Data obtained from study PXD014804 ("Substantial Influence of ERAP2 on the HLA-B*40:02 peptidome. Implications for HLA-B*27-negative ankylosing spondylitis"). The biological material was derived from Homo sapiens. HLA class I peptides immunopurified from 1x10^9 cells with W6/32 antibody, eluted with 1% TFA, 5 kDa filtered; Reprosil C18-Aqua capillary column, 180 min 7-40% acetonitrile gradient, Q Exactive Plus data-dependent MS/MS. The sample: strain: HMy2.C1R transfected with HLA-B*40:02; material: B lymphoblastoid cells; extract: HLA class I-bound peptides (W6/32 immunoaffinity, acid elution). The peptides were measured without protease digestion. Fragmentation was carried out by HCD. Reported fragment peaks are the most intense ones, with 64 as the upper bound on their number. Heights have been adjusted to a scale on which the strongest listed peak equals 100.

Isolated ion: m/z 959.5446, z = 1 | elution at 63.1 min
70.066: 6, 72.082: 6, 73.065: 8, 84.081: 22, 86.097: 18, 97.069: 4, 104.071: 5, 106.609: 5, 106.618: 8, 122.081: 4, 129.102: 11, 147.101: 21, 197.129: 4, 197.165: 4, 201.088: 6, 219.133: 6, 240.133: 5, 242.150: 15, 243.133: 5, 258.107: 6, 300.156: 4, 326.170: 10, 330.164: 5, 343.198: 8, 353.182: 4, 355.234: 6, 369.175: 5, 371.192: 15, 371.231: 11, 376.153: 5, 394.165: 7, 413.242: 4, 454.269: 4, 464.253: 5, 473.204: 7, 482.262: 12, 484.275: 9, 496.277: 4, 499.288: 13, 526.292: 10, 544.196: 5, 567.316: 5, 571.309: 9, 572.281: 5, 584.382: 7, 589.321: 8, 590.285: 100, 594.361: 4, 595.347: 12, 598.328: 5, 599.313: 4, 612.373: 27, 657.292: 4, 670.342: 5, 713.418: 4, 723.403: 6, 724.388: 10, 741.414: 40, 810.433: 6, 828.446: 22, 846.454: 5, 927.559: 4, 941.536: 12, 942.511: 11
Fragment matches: 219.13 (y2) | 589.32 (y5) | 371.23 (b3) | 499.29 (b4) | 612.37 (b5) | 741.41 (b6) | 828.45 (b7) | 330.16 (y3-H2O) | 571.31 (y5-H2O) | 482.26 (b4-NH3) | 594.36 (b5-H2O) | 595.35 (b5-NH3) | 723.40 (b6-H2O) | 724.39 (b6-NH3) | 810.43 (b7-H2O) | 713.42 (a6) | 941.54 (precursor-H2O) | 942.51 (precursor-NH3) | 353.18 (int EIQ-H2O) | 355.23 (int IQL) | 371.19 (int EIQ) | 484.28 (int EIQL) | 84.08 (Imm-K-NH3) | 86.10 (Imm-L/I)
First choice: KEIQLESL
Conf.: high
PTMs: none; Elemental formula: C42H74N10O15; Monoisotopic mass: 958.5335 Da; Precursor error: +4.0 ppm; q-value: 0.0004; Species: Homo sapiens; Precursor neutral mass: 958.537 Da; Residues the ladder does not order: K1-I3